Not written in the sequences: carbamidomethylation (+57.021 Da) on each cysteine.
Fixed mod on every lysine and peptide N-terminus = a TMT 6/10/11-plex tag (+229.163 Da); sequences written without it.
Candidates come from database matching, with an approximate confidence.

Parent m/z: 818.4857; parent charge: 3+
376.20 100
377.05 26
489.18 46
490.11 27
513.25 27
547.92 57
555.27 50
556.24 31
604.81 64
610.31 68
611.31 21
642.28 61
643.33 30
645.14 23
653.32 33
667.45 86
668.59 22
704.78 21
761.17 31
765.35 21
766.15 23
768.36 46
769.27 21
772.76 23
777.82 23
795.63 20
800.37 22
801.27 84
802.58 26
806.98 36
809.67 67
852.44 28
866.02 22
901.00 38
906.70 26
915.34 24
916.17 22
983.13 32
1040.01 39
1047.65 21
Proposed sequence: LVISPLNQLLSMFTGPHK
Reliability: 0.99
Alternatives: none found
PTMs: only the fixed ones; Formula: C108[13C]8H191N25[15N]2O28S; Calculated mass: 2452.4282 Da; Mass error: +2.9 ppm; Matched intensity: 57%; Protein: Dynamin-binding protein (DNMBP, Q6XZF7); Residues: 1102-1119; Species: Homo sapiens; Order not fixed by the main ion series: L1-I3, P5-L6, N7-M12
Peak assignments:
376.20 100 y1+
377.05 26 y1+ isotope
489.18 46 unassigned
490.11 27 unassigned
513.25 27 y2+
547.92 57 unassigned
555.27 50 b3+
556.24 31 unassigned
604.81 64 b9++ or y14+++
610.31 68 y3+
611.31 21 y3+ isotope
642.28 61 b4+
643.33 30 b4+ isotope
645.14 23 unassigned
653.32 33 unassigned
667.45 86 y4+
668.59 22 y4+ isotope
704.78 21 b11++ or y17+++
761.17 31 unassigned
765.35 21 unassigned
766.15 23 unassigned
768.36 46 y5+
769.27 21 y5+ isotope
772.76 23 unassigned
777.82 23 unassigned
795.63 20 unassigned
800.37 22 unassigned
801.27 84 y12++
802.58 26 unassigned
806.98 36 unassigned
809.67 67 unassigned
852.44 28 b6+
866.02 22 unassigned
901.00 38 unassigned
906.70 26 y14++
915.34 24 y6+
916.17 22 unassigned
983.13 32 unassigned
1040.01 39 b17++
1047.65 21 unassigned

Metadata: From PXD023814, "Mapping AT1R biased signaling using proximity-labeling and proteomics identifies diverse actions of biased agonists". Species: Homo sapiens. Sample conditions: material: cells (streptavidin-enriched proximity-labeled proteins); genotype: doxycycline-inducible AT1R-APEX overexpression; extract: biotin-streptavidin enrichment; method: TMT multiplexed labeling, Orbitrap. Digestion protease: trypsin. Frag. method: CID. Fragment masses are of low resolution, good to about 0.5 m/z.